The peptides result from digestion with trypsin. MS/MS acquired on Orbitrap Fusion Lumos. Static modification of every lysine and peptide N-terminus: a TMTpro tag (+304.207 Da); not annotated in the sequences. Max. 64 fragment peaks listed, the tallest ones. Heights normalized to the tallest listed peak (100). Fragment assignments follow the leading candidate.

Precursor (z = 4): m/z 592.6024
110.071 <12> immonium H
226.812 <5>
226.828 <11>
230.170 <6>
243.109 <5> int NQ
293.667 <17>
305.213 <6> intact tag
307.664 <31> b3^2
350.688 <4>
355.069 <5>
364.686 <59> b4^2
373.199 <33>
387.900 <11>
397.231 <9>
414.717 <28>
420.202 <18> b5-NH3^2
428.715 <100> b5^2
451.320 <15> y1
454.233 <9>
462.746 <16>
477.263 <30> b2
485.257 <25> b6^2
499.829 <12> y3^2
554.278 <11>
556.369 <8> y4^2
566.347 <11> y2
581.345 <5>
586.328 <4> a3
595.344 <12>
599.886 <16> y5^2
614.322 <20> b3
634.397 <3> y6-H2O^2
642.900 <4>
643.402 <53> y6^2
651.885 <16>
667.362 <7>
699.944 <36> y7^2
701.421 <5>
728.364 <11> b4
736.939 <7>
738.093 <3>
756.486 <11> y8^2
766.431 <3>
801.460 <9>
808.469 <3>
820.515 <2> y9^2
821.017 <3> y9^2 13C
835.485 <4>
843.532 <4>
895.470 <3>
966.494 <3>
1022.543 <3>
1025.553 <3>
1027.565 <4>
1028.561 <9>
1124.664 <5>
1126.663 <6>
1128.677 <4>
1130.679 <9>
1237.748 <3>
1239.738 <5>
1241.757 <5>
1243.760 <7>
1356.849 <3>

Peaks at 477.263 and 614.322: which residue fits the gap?
Gap 137.059: histidine (H), residue mass 137.059.

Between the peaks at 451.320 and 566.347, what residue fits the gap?
The gap is 115.027, which matches aspartate (D), residue mass 115.027.

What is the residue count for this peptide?
The peptide is 13 residues long.

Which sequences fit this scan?
1. GDHNQLISSIKDK (99%)

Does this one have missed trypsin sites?
Number missed: 1, directly after K11.